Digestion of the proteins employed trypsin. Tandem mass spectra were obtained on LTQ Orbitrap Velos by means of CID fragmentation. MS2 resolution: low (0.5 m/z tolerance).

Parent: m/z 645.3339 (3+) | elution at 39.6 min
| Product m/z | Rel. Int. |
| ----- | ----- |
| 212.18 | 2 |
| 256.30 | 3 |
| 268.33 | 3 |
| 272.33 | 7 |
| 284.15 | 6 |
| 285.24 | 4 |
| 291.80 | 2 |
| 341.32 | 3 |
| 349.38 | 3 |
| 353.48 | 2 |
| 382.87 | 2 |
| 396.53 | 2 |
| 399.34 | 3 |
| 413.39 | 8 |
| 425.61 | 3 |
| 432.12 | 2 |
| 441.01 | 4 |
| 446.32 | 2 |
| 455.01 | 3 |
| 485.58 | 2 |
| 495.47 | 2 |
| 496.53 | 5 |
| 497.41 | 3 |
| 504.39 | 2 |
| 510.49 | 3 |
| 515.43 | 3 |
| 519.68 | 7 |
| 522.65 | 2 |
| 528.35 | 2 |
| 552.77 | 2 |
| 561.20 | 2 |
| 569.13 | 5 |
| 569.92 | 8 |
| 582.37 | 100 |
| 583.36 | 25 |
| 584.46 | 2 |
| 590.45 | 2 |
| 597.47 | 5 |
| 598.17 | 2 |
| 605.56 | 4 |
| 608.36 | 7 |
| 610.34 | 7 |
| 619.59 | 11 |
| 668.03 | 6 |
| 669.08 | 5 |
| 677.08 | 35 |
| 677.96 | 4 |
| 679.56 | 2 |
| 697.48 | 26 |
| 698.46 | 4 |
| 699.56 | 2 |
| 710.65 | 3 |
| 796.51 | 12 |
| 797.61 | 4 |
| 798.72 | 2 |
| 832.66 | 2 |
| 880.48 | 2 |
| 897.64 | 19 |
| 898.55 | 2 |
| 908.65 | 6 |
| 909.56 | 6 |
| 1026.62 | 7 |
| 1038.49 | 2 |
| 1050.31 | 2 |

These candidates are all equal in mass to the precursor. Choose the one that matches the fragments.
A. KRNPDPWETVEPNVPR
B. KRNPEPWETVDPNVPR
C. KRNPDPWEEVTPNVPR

(B)

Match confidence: 0.99
Matched peaks:
mz,ion
582.37,y(5)
677.08,b(11)++
697.48,y(6)
583.36,y(5) M+1
897.64,y(8)
796.51,y(7)
619.59,b(10)++
413.39,b(10)+++
569.92,b(9)++
272.33,y(2)
1026.62,y(9)
908.65,b(7)
496.53,b(4)
797.61,y(7) M+1
698.46,y(6) M+1
268.33,b(2)-NH3
399.34,b(3)
679.56,y(6)-H2O
898.55,y(8) M+1